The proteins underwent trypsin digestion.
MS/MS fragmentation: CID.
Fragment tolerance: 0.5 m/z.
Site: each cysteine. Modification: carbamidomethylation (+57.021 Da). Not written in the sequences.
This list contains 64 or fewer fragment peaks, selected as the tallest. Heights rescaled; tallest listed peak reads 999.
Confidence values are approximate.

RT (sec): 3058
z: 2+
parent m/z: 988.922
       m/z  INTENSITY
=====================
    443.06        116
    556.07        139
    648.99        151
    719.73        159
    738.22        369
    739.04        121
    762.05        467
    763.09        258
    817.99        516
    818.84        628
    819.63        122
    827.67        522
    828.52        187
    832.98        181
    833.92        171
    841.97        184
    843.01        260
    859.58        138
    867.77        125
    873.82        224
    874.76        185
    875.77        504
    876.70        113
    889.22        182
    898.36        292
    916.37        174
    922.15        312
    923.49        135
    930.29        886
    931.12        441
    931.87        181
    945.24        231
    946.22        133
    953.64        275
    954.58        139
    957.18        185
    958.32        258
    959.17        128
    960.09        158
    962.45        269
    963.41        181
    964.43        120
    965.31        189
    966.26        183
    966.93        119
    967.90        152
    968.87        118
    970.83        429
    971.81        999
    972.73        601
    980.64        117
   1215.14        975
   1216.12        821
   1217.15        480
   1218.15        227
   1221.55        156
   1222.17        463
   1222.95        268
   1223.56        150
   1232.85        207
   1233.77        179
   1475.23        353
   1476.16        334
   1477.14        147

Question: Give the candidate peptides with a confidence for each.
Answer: LIDCPYPCDNSCHNLV
Match probability: 0.99

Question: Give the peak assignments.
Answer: 1215.14 [y10], 930.29 [b15++], 1216.12 [y10 isotope], 817.99 [y13++], 875.77 [y14++], 762.05 [b6], 738.22 [y12++], 1475.23 [y12], 1476.16 [y12 isotope], 843.01 [y7], 958.32 [y8], 763.09 [b6 isotope], 959.17 [y8 isotope]

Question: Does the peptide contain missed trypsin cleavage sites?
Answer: No missed sites.